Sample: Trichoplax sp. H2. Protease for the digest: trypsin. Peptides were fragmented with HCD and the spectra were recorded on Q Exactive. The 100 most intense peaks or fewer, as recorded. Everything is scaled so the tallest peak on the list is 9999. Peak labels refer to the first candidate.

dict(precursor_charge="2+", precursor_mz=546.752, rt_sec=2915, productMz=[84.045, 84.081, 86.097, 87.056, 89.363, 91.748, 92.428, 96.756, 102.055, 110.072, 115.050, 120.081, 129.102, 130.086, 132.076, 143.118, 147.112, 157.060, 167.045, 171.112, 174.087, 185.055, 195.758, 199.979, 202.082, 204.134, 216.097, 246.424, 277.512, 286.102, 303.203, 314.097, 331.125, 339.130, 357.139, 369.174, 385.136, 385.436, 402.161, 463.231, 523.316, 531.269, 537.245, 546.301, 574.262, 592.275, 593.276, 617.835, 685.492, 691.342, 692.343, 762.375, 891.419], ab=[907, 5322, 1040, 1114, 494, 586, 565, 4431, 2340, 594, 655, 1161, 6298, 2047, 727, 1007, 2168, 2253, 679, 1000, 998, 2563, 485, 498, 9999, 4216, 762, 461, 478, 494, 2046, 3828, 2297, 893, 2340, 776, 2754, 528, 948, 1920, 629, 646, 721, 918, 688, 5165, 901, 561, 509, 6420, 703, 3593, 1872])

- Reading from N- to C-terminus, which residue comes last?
  It is lysine (K).

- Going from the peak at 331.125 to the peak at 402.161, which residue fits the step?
  Measured gap 71.036 versus residue mass 71.037: a match to alanine (A).

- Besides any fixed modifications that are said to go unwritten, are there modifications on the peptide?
  Yes, the peptide has carbamidomethylation on C7.

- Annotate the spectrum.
  147.112: y1 +K
204.134: y2 +G
303.203: y3 +V
463.231: y4 +C(cam)
592.275: y5 +E
691.342: y6 +V
762.375: y7 +A
891.419: y8 +E
202.082: b2 +SN
331.125: b3 +E
402.161: b4 +A
129.102: y1-H2O
130.086: y1-NH3
574.262: y5-H2O
185.055: b2-NH3
314.097: b3-NH3
385.136: b4-NH3
174.087: a2
143.118: int. AV-CO
171.112: int. AV
84.045: Imm-E-H2O
84.081: Imm-K-NH3
87.056: Imm-N
102.055: Imm-E
593.276: y5 isotope
692.343: y6 isotope

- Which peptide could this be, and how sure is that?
  SNEAVEC(cam)VGK (prob. 0.99)

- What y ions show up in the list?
  y1, y2, y3, y4, y5, y6, y7 and y8.